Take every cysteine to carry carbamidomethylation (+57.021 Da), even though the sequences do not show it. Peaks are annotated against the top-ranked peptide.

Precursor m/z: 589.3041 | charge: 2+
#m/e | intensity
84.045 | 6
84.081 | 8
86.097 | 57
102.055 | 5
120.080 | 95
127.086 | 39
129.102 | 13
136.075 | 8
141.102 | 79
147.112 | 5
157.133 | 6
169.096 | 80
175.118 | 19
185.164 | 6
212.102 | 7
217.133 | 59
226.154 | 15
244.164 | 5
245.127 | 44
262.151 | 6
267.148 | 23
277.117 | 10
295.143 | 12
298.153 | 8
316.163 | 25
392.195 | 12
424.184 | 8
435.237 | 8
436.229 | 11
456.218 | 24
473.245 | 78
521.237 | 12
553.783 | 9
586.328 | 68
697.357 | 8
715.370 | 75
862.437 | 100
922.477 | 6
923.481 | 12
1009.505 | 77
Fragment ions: y1 at 175.118, y2 at 262.151, y4 at 473.245, y5 at 586.328, y6 at 715.370, y7 at 862.437, y8 at 1009.505, y9 2+ at 553.783, b2 at 169.096, b3 at 316.163, y4-NH3 at 456.218, y6-H2O at 697.357, b3-H2O at 298.153, a2 at 141.102, PN internal at 212.102, PF-CO internal at 217.133, PF internal at 245.127, FF-CO internal at 267.148, FE internal at 277.117, FF internal at 295.143, PFF internal at 392.195, FFE internal at 424.184, PFFE internal at 521.237, imm. E-H2O at 84.045, imm. L/I at 86.097, imm. E at 102.055, imm. F at 120.080
Best match: APFFELPNSR (confidence 0.99)
PTMs: none
Elemental formula: C55H80N14O15
Mass error: +0.8 ppm
Explained intensity: 88%
Bond coverage: 8 of 9
Source protein: thioredoxin-dependent peroxiredoxin (PTTT1_LOCUS13600, A0A8J9SIE3)
Location: 61-70
Residues whose order the peaks leave open: P7-N8

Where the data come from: The specimen is from Phaeodactylum tricornutum. The digest was prepared with trypsin. MS/MS acquired on Q Exactive Plus.